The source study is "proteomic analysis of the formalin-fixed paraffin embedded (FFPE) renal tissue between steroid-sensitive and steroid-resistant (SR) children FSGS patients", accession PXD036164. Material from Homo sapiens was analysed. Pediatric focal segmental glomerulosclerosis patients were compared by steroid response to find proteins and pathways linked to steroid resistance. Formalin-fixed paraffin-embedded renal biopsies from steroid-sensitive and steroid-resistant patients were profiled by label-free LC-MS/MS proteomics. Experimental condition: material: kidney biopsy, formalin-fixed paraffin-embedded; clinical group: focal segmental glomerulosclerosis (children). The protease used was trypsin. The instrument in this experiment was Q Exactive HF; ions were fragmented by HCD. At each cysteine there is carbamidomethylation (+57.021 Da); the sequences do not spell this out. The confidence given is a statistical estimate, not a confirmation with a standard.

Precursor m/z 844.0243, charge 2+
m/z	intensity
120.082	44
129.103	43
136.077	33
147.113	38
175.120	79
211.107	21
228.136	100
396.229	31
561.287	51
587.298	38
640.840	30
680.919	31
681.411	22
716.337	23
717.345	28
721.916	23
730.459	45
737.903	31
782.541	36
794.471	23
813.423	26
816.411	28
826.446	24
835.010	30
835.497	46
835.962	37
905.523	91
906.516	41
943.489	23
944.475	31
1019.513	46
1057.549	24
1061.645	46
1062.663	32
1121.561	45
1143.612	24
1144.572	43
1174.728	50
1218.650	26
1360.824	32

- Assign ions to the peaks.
  136.077 -> immonium Y | 175.120 -> y1 | 211.107 -> b2-NH3 | 228.136 -> b2 | 396.229 -> b4-H2O | 680.919 -> y12++ | 730.459 -> y13++ | 794.471 -> y14++ | 835.010 -> p-H2O++ | 835.497 -> p-NH3++ | 905.523 -> y8 | 1061.645 -> y9 | 1174.728 -> y10 | 1360.824 -> y12

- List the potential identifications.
  VQVSVLK[+28.0313]GQVYILGR (0.90)

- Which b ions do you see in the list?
  b2.

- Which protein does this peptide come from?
  Argininosuccinate synthase (ASS1, P00966), residues 349 to 363.

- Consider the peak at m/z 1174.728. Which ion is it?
  The peak at m/z 1174.728 is y10: the last 10 residues (LKGQVYILGR), charge 1+.